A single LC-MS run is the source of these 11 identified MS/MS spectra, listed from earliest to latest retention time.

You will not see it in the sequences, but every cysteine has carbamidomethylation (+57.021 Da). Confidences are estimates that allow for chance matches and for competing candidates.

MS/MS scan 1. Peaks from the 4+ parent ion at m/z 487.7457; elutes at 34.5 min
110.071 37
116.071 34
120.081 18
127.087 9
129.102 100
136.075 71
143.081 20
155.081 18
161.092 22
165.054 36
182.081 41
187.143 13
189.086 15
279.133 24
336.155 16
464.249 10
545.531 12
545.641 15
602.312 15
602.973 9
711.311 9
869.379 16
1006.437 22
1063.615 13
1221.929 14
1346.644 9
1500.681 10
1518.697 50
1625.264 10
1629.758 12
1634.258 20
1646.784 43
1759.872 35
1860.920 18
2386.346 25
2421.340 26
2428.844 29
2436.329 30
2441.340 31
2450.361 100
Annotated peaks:
182.081,y1
279.133,y2
336.155,y3
464.249,y4
711.311,y6
869.379,y8
1006.437,y9
1346.644,y12
1518.697,y14
1646.784,y15
1759.872,y16
1860.920,y17
189.086,b2
602.312,b6
1500.681,y14-H2O
1629.758,y15-NH3
161.092,a2
127.087,internal GP-CO
155.081,internal GP
110.071,immonium H
136.075,immonium Y
Leading candidate: STLKGDLNIHSASCKGPY [near certain]
Calculated monoisotopic mass: 1946.9520 Da

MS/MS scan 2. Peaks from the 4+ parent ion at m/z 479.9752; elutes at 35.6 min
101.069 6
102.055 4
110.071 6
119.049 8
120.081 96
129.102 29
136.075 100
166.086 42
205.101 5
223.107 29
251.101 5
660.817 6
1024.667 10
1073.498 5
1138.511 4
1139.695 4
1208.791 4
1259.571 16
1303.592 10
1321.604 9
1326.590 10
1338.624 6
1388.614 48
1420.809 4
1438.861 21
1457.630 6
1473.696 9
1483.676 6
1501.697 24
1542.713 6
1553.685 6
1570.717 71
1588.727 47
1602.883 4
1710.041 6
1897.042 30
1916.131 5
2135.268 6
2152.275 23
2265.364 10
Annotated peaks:
166.086,y1
251.101,b2
1259.571,b10
1388.614,b11
1501.697,b12
1588.727,b13
1483.676,b12-H2O
1570.717,b13-H2O
223.107,a2
1473.696,a12
101.069,immonium Q
102.055,immonium E
110.071,immonium H
120.081,immonium F
136.075,immonium Y
Leading candidate: SYQTNKERHDELSYF [very likely]
Calculated monoisotopic mass: 1915.8701 Da

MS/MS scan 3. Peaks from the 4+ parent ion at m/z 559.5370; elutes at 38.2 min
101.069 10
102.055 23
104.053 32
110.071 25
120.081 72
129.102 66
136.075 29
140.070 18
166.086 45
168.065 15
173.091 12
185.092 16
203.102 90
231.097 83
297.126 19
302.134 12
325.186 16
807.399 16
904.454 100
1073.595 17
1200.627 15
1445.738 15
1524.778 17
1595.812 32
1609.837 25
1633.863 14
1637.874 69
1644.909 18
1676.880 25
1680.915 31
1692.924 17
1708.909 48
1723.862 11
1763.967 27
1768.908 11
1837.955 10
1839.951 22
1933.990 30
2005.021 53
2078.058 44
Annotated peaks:
166.086,y1
297.126,y2
1723.862,y14
1933.990,y16
2005.021,y17
231.097,b2
302.134,b3
1633.863,b15-CH4SO
904.454,b16-H2O(2+)
203.102,a2
325.186,internal PLN
101.069,immonium Q
102.055,immonium E
104.053,immonium M
120.081,immonium F
Leading candidate: TEAPLNPKANREKM[Oxidation]TQIMF [very likely]
Calculated monoisotopic mass: 2234.1188 Da

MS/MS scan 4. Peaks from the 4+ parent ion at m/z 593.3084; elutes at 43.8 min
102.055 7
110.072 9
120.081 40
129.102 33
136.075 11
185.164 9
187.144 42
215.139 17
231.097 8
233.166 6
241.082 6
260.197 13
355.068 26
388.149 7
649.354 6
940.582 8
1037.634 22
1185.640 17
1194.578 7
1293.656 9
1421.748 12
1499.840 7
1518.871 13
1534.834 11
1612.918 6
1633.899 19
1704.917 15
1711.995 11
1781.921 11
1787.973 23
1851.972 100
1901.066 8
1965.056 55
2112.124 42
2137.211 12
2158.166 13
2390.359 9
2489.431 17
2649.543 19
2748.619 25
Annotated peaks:
1194.578,y11
1293.656,y12
1421.748,y13
1534.834,y14
1633.899,y15
1851.972,y17
1965.056,y18
2112.124,y19
1787.973,y17-CH4SO
1901.066,y18-CH4SO
241.082,b2-H2O
388.149,b3-H2O
102.055,a1
231.097,a2
110.072,immonium H
120.081,immonium F
Leading candidate: EEFLAM[Oxidation]VIKVGVASHKDSHKE [very likely]
Calculated monoisotopic mass: 2369.2049 Da

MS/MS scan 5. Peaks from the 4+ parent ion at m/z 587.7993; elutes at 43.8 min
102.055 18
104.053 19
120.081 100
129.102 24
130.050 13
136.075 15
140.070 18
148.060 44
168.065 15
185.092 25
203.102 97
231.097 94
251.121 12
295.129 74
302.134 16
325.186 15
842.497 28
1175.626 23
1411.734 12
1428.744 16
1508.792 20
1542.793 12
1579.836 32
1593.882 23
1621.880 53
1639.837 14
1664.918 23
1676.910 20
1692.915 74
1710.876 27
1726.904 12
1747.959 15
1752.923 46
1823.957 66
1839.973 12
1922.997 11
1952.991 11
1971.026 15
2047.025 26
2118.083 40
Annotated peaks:
148.060,y1
295.129,y2
2047.025,y17
2118.083,y18
231.097,b2
302.134,b3
1922.997,b17
130.050,y1-H2O
203.102,a2
325.186,internal PLN
102.055,immonium E
104.053,immonium M
120.081,immonium F
Leading candidate: TEAPLNPKANREKMTQIMFE [very likely]
Calculated monoisotopic mass: 2347.1664 Da

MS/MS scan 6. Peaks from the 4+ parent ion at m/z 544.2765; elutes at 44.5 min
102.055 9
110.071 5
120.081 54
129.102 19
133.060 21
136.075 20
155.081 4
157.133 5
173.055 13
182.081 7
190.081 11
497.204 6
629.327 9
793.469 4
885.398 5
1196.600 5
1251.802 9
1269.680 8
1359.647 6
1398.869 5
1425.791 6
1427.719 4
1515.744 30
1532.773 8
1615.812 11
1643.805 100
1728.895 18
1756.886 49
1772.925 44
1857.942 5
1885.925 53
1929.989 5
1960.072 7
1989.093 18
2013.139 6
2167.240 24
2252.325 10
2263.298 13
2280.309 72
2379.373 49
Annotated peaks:
133.060,y1
190.081,y2
1269.680,b10
1515.744,b12
1643.805,b13
1756.886,b14
1885.925,b15
173.055,y2-NH3
1615.812,a13
1728.895,a14
1857.942,a15
102.055,immonium E
110.071,immonium H
136.075,immonium Y
Leading candidate: VTRKAYWQVHMDQLEVGN [very likely]
Calculated monoisotopic mass: 2173.0739 Da

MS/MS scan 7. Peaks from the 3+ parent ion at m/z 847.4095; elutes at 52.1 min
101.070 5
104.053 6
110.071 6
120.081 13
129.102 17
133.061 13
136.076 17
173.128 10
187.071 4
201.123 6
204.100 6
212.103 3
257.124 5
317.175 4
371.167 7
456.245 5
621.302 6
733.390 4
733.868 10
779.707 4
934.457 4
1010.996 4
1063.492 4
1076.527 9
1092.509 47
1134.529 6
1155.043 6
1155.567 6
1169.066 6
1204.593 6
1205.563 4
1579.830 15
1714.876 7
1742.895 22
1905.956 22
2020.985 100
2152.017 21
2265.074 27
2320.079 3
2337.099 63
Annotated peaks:
133.061,y1
204.100,y2
934.457,b8
733.390,b12(2+)
1579.830,b13
1742.895,b14
1905.956,b15
2020.985,b16
1010.996,b16(2+)
2152.017,b17
1076.527,b17(2+)
2337.099,b19
1169.066,b19(2+)
1204.593,b20(2+)
187.071,y2-NH3
257.124,y3-H2O
371.167,y4-H2O
2320.079,b19-NH3
173.128,internal IS-CO
201.123,internal IS
104.053,immonium M
110.071,immonium H
136.076,immonium Y
Leading candidate: DRLHISPDRVYINYYDMNAAN [very likely]
Calculated monoisotopic mass: 2539.1914 Da

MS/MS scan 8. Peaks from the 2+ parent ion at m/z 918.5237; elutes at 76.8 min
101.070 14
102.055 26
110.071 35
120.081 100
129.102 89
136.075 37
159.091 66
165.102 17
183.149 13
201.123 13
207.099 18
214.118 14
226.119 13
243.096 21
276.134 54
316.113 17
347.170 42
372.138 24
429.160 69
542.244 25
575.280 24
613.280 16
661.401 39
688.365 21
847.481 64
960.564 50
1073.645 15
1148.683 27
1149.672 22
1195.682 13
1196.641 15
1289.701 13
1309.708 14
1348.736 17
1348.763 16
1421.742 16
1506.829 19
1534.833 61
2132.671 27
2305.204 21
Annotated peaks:
1148.683,y11
276.134,b2
347.170,b3
575.280,b5
688.365,b6
1348.763,b13
1534.833,b14
226.119,internal PAG
101.070,immonium Q
120.081,immonium F
159.091,immonium W
Leading candidate: FQALDIPKPAGPLWILG [very likely]
Calculated monoisotopic mass: 1835.0345 Da

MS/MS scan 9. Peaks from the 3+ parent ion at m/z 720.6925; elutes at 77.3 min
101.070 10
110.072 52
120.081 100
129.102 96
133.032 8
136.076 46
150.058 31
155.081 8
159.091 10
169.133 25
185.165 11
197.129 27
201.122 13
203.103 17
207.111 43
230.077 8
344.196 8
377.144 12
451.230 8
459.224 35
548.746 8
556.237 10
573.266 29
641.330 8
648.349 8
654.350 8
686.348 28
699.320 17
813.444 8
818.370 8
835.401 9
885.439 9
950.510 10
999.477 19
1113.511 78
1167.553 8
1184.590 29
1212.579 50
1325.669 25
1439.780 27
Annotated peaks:
150.058,y1
835.401,y7
699.320,b6
885.439,b8
999.477,b9
1113.511,b10
1212.579,b11
1325.669,b12
818.370,y7-NH3
548.746,b10-NH3(2+)
1184.590,a11
169.133,internal PV-CO
197.129,internal PV
201.122,internal IS
230.077,internal DN
344.196,internal PVF
377.144,internal FDN
459.224,internal PVFD
573.266,internal PVFDN
648.349,internal PHISVN
686.348,internal PVFDNL
110.072,immonium H
120.081,immonium F
136.076,immonium Y
Leading candidate: MGYPHISVNNVLPVFDNLM [very likely]
Calculated monoisotopic mass: 2159.0544 Da

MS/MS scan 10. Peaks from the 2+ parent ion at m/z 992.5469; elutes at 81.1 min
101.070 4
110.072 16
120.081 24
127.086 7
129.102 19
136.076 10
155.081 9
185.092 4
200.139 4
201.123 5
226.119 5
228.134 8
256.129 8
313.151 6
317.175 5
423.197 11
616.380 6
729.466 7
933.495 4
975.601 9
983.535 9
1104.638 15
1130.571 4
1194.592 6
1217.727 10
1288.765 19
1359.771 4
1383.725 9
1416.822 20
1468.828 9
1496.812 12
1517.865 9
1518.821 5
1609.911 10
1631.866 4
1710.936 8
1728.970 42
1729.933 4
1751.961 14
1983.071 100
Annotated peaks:
616.380,y5
729.466,y6
975.601,y8
1104.638,y9
1217.727,y10
1288.765,y11
1416.822,y13
1517.865,y14
1728.970,y16
155.081,b2
256.129,b3
1751.961,b17
1710.936,y16-H2O
127.086,a2
228.134,a3
983.535,p-H2O(2+)
313.151,internal TPN
120.081,immonium F
Leading candidate: GPTPNTGAALEFVLRNILT [near certain]
Calculated monoisotopic mass: 1983.0789 Da

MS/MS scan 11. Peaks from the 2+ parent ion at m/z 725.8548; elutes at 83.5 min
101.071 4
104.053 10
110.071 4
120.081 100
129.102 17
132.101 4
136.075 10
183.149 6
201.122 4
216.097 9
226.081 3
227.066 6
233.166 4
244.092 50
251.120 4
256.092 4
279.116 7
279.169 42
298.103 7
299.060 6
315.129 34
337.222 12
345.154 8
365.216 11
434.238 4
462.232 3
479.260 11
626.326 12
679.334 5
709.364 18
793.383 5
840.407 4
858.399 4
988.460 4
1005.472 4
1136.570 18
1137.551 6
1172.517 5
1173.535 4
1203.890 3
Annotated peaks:
132.101,y1
279.169,y2
1136.570,y10
244.092,b2
315.129,b3
679.334,b7
793.383,b8
226.081,b2-H2O
227.066,b2-NH3
298.103,b3-NH3
216.097,a2
251.120,internal MF-CO
279.116,internal MF
365.216,internal PGPI
479.260,internal PGPIN
626.326,internal PGPINF
104.053,immonium M
120.081,immonium F
Leading candidate: NEAPGPINFTMFL [near certain]
Calculated monoisotopic mass: 1449.6962 Da

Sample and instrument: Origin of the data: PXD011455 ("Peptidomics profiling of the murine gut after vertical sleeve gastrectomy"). In terms of species, the sample is from Mus musculus. Conditions of this sample: extract: 80% acetonitrile supernatant, HLB solid phase extraction, reduced and alkylated peptides. The spectra come from peptides that were not subjected to protease digestion. Which instrument? Q Exactive.